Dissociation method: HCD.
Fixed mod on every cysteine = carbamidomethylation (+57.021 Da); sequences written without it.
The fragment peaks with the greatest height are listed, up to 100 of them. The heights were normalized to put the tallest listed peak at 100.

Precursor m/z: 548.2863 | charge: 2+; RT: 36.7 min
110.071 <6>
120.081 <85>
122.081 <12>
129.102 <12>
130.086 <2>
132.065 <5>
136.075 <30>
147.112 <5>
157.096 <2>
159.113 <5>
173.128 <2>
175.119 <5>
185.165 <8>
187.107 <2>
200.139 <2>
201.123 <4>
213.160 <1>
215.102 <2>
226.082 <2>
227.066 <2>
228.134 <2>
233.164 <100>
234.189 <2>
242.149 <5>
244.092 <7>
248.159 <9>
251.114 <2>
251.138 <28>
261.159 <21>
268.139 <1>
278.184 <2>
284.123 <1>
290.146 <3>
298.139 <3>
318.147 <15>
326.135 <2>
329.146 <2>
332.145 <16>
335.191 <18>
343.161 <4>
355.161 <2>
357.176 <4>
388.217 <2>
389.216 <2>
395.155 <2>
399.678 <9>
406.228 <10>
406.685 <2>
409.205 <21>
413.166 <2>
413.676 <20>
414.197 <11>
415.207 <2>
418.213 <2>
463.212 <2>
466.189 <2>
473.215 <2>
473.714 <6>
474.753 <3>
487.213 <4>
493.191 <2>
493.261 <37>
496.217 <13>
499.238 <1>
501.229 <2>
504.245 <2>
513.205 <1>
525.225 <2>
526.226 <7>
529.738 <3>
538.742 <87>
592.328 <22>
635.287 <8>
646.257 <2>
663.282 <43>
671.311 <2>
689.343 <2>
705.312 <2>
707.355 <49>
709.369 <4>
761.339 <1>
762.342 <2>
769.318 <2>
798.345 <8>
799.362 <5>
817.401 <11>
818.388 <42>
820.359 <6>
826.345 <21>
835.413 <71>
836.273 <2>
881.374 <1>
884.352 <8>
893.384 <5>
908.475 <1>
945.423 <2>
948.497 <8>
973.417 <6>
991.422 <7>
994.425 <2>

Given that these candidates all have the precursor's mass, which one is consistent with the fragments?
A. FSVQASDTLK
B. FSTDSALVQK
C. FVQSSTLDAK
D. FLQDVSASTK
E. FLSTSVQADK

D.

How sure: 99%
Assignments: 120.081: F immonium | 129.102: y1-H2O | 130.086: y1-NH3 | 147.112: y1 | 159.113: int. VS-CO | 187.107: int. VS | 215.102: int. DV | 233.164: a2 | 242.149: int. LQ | 244.092: int. QD | 248.159: y2 | 261.159: b2 | 335.191: y3 | 343.161: int. QDV | 357.176: int. LQD | 388.217: y4-H2O | 389.216: b3 | 406.228: y4 | 409.205: y8-H2O^2 | 418.213: y8^2 | 474.753: y9^2 | 487.213: b4-NH3 | 493.261: y5 | 504.245: b4 | 592.328: y6 | 689.343: y7-H2O | 707.355: y7 | 817.401: y8-H2O | 818.388: y8-NH3 | 835.413: y8 | 948.497: y9